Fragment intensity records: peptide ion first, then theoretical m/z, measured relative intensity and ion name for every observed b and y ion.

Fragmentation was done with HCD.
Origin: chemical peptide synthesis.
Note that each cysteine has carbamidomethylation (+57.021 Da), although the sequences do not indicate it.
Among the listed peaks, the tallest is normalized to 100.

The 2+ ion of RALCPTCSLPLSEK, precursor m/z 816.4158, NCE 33
147.1128 27 y1
228.1455 1 b2
276.1554 13 y2
341.2296 3 b3
363.1874 48 y3
430.1993 1 b7^2
473.7153 8 b8^2
476.2715 5 y4
501.2602 14 b4
530.2573 5 b9^2
573.3243 76 y5
578.7837 8 b10^2
598.3130 1 b5
635.3257 2 b11^2
686.4083 3 y6
699.3607 6 b6
773.4404 3 y7
859.3913 6 b7
933.4710 3 y8
946.4233 35 b8
1059.5074 100 b9
1131.5714 6 y10
1269.6442 23 b11
1356.6763 13 b12
1485.7189 12 b13

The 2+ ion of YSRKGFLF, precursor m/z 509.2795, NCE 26
166.0863 14 y1
251.1026 2 b2
279.1703 11 y2
370.1979 4 b6^2
407.2037 2 b3
426.7400 100 b7^2
427.7478 5 y7^2
535.2987 4 b4
592.3202 3 b5
611.3552 2 y5
739.3886 15 b6
767.4563 2 y6
852.4727 11 b7
854.4883 3 y7

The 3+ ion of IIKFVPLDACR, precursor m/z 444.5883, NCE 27
175.1190 4 y1
227.1754 7 b2
261.1105 2 y4^2
335.1496 7 y2
349.7336 11 b6^2
355.2704 2 b3
366.1789 34 y6^2
406.1867 31 y3
502.3388 7 b4
521.2137 100 y4
553.2948 12 y9^2
601.4072 20 b5
609.8368 4 y10^2
634.2977 27 y5
698.4600 4 b6
731.3505 30 y6
830.4189 4 y7
977.4873 7 y8

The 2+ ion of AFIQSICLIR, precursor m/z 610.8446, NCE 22
175.1190 17 y1
219.1128 61 b2
288.2030 12 y2
332.1969 32 b3
401.2871 9 y3
445.2498 15 y7^2
460.2554 13 b4
501.7919 84 y8^2
547.2875 7 b5
561.3177 38 y4
575.3260 12 y9^2
660.3715 5 b6
674.4018 22 y5
761.4338 91 y6
889.4924 100 y7
933.4863 6 b8
1002.5765 39 y8
1046.5703 5 b9

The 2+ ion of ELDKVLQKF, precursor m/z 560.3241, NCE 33
166.0863 54 y1
243.1339 16 b2
294.1812 100 y2
358.1609 4 b3
381.7473 11 y6^2
422.2398 18 y3
439.2607 19 y7^2
477.7846 33 b8^2
486.2558 18 b4
495.8028 20 y8^2
535.3239 31 y4
585.3243 42 b5
634.3923 29 y5
698.4083 27 b6
762.4872 21 y6
826.4669 21 b7
877.5142 45 y7
954.5618 5 b8
990.5983 3 y8

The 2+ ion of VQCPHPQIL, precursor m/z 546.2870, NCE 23
132.1019 4 y1
228.1343 62 b2
245.1860 6 y2
360.1683 2 b6^2
388.1649 22 b3
424.1976 8 b7^2
432.7234 2 y7^2
470.2973 18 y4
480.7396 27 b8^2
496.7527 24 y8^2
607.3562 15 y5
622.2766 11 b5
704.4090 37 y6
847.3879 13 b7
864.4396 100 y7
960.4720 4 b8
992.4982 7 y8